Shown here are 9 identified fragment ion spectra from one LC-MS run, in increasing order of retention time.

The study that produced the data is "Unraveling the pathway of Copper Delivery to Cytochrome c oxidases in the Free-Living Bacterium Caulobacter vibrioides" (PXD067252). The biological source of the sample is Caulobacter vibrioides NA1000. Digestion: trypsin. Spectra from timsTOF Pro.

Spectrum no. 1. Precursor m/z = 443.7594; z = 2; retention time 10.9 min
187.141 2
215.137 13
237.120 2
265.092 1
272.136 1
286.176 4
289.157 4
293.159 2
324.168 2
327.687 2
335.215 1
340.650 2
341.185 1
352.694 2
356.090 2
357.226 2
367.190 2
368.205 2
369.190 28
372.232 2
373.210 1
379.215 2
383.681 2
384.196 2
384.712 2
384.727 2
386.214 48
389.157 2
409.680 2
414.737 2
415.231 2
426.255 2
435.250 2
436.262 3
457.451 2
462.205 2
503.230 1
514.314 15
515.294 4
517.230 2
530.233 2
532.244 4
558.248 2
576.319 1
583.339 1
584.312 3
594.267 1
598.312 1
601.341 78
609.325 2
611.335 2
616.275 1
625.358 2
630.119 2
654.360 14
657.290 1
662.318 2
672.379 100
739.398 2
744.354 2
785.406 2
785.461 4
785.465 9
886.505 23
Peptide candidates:
1. TLASKPNR - very strong
Elemental formula: C37H67N13O12
Residues whose order the peaks leave open: P6-R8
Interpreted peaks: y3 386.214, y4 514.314, y5 601.341, y6 672.379, y7 785.461, b2 215.137, b3 286.176, b4 373.210, y2-NH3 272.136, y3-H2O 368.205, y3-NH3 369.190, y5-NH3 584.312, y6-H2O²⁺ 327.687, a2 187.141, precursor 886.505

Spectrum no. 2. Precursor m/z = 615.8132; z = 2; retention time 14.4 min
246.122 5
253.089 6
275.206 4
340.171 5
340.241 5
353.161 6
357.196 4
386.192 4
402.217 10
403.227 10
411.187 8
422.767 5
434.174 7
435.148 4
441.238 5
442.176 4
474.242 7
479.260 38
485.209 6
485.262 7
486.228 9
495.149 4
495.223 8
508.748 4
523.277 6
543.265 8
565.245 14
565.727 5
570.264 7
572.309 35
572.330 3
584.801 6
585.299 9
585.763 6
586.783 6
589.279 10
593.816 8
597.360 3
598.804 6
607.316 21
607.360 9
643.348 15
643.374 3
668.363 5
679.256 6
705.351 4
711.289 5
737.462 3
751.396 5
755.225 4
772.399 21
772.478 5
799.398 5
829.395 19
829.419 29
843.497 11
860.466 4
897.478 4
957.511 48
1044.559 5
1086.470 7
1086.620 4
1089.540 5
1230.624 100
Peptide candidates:
1. WSKGEAPQTAR - very strong
Elemental formula: C53H83N17O17
Residues whose order the peaks leave open: P7-R11
Interpreted peaks: y5 572.309, y6 643.348, y7 772.399, y8 829.419, y9 957.511, y9²⁺ 479.260, y10 1044.559, b3 402.217, b5-H2O 570.264, a2 246.122, precursor 1230.624

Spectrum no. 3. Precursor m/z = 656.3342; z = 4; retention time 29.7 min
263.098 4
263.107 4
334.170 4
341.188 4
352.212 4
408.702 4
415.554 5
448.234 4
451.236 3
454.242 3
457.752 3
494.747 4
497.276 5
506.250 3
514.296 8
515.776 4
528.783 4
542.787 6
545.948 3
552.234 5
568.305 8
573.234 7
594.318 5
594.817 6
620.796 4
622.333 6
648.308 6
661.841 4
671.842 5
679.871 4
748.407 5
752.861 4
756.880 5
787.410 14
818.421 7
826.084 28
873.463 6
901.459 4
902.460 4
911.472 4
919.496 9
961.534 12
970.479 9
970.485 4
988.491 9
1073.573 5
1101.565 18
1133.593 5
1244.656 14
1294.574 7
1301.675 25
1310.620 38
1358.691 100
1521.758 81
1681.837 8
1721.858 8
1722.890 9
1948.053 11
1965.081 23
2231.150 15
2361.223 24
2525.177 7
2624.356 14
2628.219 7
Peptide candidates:
1. FDQTRPGVSLYGGGPEGRPHPEIR - very strong
Elemental formula: C115H176N36O35
Residues whose order the peaks leave open: F1-D2, Q3-R5, P6-V8, P15-E16, G17-R18, P19-H20, P21-R24
Interpreted peaks: y4 514.296, y6 748.407, y8 961.534, y10²⁺ 594.318, y11 1244.656, y11³⁺ 415.554, y12 1301.675, y13 1358.691, y14 1521.758, y16 1721.858, y22³⁺ 787.410, b2 263.107, b5 648.308, b8 901.459, b8²⁺ 451.236, b9 988.491, b9²⁺ 494.747, b10 1101.565, y4-NH3 497.276, y14-NH3²⁺ 752.861, y17-NH3²⁺ 902.460, b9-H2O 970.479, a8 873.463, a10 1073.573, y10²⁺ M+1 594.817

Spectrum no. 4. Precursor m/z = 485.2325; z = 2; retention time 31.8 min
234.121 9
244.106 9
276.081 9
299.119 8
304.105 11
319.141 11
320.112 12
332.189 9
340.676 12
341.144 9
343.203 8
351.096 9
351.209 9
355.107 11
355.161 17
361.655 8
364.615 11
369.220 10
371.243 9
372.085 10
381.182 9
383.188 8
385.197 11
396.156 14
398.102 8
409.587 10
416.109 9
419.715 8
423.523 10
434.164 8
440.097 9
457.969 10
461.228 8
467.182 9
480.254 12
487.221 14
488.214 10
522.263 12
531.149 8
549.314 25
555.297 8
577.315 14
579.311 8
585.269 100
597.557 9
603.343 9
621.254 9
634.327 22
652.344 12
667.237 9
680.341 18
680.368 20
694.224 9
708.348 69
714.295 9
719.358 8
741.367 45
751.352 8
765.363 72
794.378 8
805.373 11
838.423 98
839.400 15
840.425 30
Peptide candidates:
1. MPRPPEGW - very strong
Elemental formula: C44H64N12O11S
Residues whose order the peaks leave open: none
Interpreted peaks: y4 488.214, y5 585.269, y6 741.367, y7 838.423, y7²⁺ 419.715, b3 385.197, b5 579.311, b6 708.348, b7 765.363, b7²⁺ 383.188, y2-H2O 244.106, int RPPE 480.254, int PRPPEG 634.327

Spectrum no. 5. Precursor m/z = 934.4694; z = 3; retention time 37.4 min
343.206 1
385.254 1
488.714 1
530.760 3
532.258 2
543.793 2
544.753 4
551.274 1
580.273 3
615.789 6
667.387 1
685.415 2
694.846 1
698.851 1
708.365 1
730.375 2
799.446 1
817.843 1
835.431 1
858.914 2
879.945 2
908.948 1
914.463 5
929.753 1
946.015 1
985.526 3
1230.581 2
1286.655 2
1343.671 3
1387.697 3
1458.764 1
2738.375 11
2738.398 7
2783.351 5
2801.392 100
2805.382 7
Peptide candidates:
1. IADRM(ox)EENLAALATAETWDNGKPIR - strong
Elemental formula: C119H193N35O41S
Residues whose order the peaks leave open: I1-L9, A15-E16, D19-K22, P23-R25
Interpreted peaks: y3 385.254, y7 799.446, y8 985.526, y9²⁺ 543.793, y11 1286.655, y12 1387.697, b9²⁺ 544.753, b10²⁺ 580.273, b11 1230.581, b11²⁺ 615.789, b12 1343.671, b17²⁺ 908.948, y6-NH3 667.387, b13-H2O²⁺ 698.851, precursor 2801.392

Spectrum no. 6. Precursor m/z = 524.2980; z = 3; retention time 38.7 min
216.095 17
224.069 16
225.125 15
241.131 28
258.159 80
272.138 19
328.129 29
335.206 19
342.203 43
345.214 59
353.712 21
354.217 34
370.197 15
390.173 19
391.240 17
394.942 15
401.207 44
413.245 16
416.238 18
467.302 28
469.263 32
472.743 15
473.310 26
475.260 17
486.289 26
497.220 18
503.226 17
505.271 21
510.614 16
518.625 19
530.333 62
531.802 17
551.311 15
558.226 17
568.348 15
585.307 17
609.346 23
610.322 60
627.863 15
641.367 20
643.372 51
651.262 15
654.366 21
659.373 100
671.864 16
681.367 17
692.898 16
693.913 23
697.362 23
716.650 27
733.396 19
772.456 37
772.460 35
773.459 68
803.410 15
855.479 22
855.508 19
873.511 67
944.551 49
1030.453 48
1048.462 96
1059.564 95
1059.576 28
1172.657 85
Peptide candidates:
1. WVLLDATLEGKPTK - very strong
Elemental formula: C73H119N17O21
Residues whose order the peaks leave open: P12-K14
Interpreted peaks: y3 345.214, y4 473.310, y5 530.333, y6 659.373, y7 772.456, y8 873.511, y9 944.551, y10 1059.564, y11 1172.657, y12²⁺ 643.372, y13²⁺ 692.898, y6-H2O 641.367, y8-H2O 855.508, b5-H2O 609.346, a2 258.159, precursor-NH3³⁺ 518.625, int LLD 342.203, int LDAT 401.207

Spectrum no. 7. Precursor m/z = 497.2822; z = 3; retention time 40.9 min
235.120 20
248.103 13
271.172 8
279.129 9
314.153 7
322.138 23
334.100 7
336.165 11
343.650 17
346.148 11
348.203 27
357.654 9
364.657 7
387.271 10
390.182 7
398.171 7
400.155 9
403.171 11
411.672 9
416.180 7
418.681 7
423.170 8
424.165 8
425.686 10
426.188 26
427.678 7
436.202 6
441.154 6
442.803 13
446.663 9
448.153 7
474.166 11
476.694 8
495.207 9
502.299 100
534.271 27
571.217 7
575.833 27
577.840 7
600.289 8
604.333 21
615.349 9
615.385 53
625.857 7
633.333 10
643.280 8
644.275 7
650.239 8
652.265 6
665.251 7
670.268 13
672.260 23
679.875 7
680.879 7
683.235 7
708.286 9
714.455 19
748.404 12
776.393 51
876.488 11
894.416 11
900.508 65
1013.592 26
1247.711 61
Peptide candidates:
1. LEPHIGEVLDVLR - very strong
Elemental formula: C67H112N18O20
Residues whose order the peaks leave open: L1-E2, G6-E7, V11-R13
Interpreted peaks: y3 387.271, y4 502.299, y5 615.385, y6 714.455, y8 900.508, y9 1013.592, y10²⁺ 575.833, y11 1247.711, b7 776.393, y2-NH3 271.172, y11-H2O²⁺ 615.349, y12-H2O²⁺ 679.875, a7 748.404, int PH 235.120, int PHI 348.203, int PHIGEV 633.333

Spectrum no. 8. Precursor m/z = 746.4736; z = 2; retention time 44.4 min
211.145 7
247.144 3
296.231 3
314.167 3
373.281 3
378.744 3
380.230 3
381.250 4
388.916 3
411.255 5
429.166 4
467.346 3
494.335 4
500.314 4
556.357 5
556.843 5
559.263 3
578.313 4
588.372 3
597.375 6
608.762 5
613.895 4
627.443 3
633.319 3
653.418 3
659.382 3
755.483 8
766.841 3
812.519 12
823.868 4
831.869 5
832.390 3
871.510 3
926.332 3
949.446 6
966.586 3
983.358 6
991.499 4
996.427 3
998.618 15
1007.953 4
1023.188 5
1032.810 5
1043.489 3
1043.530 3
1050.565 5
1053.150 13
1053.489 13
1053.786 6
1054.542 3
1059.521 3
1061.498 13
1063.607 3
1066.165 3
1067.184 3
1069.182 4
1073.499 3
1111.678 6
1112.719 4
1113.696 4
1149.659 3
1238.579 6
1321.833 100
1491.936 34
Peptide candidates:
1. AVPLISVWRPLLK - strong
Elemental formula: C73H122N18O15
Residues whose order the peaks leave open: A1-V2, P3-L4, S6-V7, W8-P10, L11-K13
Interpreted peaks: y3 373.281, y6 812.519, y8 998.618, y9²⁺ 556.357, y11 1321.833, b4 381.250, b5 494.335, precursor 1491.936

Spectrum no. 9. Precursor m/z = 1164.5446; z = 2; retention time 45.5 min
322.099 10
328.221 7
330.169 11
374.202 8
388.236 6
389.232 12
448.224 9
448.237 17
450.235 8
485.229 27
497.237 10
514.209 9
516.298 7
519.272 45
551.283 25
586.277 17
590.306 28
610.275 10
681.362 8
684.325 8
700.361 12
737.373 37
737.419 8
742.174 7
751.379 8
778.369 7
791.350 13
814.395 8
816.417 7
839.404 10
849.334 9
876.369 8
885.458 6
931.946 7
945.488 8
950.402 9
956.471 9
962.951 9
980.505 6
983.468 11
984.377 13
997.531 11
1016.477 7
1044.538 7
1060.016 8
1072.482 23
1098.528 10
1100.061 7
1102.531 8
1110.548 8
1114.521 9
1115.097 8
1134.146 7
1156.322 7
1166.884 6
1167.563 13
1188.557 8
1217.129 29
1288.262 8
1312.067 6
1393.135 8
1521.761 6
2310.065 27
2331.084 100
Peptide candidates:
1. LADGQTLDDSDAELFFAAC(cam)LR - strong
Elemental formula: C100H154N26O36S
Residues whose order the peaks leave open: L1-A2, D3-Q5, L7-D8, D9-E13, L14-F15, C19-R21
Interpreted peaks: y3 448.237, y4 519.272, y5 590.306, y6 737.373, y8 997.531, y19²⁺ 1072.482, b5 485.229, b6 586.277, b8 814.395, y8-NH3 980.505, b7-H2O 681.362